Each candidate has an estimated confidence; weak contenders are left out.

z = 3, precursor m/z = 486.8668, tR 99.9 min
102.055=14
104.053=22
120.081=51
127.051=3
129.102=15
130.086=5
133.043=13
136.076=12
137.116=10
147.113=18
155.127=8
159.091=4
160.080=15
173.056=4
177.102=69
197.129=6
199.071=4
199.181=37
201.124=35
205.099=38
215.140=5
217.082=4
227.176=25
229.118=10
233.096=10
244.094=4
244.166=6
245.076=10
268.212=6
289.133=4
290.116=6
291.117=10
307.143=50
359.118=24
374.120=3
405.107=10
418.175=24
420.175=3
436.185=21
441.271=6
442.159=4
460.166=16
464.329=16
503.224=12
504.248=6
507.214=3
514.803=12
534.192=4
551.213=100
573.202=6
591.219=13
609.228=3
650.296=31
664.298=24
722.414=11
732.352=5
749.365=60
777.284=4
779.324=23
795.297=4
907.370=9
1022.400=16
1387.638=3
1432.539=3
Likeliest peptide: GFMTN(deam)GADIDEC(cam)K (confidence 99%)
Modified residues: deamidation on N5 and carbamidomethylation on C12
Molecular formula: C59H91N15O24S2
Calculated monoisotopic mass: 1457.5803 Da
Mass error: -1.2 ppm
Intensity explained: 64%
Bonds covered: 9 of 12
Taxon: Homo sapiens
Labelled peaks:
102.055=14 = imm E
104.053=22 = imm M
120.081=51 = imm F
127.051=3 = unknown
129.102=15 = y1-H2O
130.086=5 = y1-NH3
133.043=13 = imm C(cam)
136.076=12 = unknown
137.116=10 = unknown
147.113=18 = y1
155.127=8 = unknown
159.091=4 = unknown
160.080=15 = unknown
173.056=4 = int(N(deam)G)
177.102=69 = a2
197.129=6 = unknown
199.071=4 = int(TN(deam)-H2O)
199.181=37 = unknown
201.124=35 = int(DI-CO)
205.099=38 = b2
215.140=5 = unknown
217.082=4 = int(TN(deam))
227.176=25 = unknown
229.118=10 = int(DI)
233.096=10 = int(MT)
244.094=4 = int(N(deam)GA)
244.166=6 = unknown
245.076=10 = int(DE)
268.212=6 = unknown
289.133=4 = y2-H2O
290.116=6 = y2-NH3
291.117=10 = unknown
307.143=50 = y2
359.118=24 = int(N(deam)GAD)
374.120=3 = unknown
405.107=10 = int(DEC(cam))
418.175=24 = y3-H2O
420.175=3 = unknown
436.185=21 = y3
441.271=6 = unknown
442.159=4 = unknown
460.166=16 = unknown
464.329=16 = unknown
503.224=12 = unknown
504.248=6 = unknown
507.214=3 = unknown
514.803=12 = unknown
534.192=4 = unknown
551.213=100 = y4
573.202=6 = unknown
591.219=13 = b6-H2O
609.228=3 = b6
650.296=31 = unknown
664.298=24 = y5
722.414=11 = unknown
732.352=5 = unknown
749.365=60 = unknown
777.284=4 = b8-H2O
779.324=23 = y6
795.297=4 = b8
907.370=9 = unknown
1022.400=16 = y9
1387.638=3 = unknown
1432.539=3 = unknown

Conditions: Species: Homo sapiens. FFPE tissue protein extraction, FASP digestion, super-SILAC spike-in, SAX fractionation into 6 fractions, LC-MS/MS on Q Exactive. The sample: material: FFPE prostate tissue; extract: whole cell protein extract; method: super-SILAC spike-in, SAX fractionation, Q Exactive. Proteins were proteolysed with trypsin. Precursors were fragmented using HCD.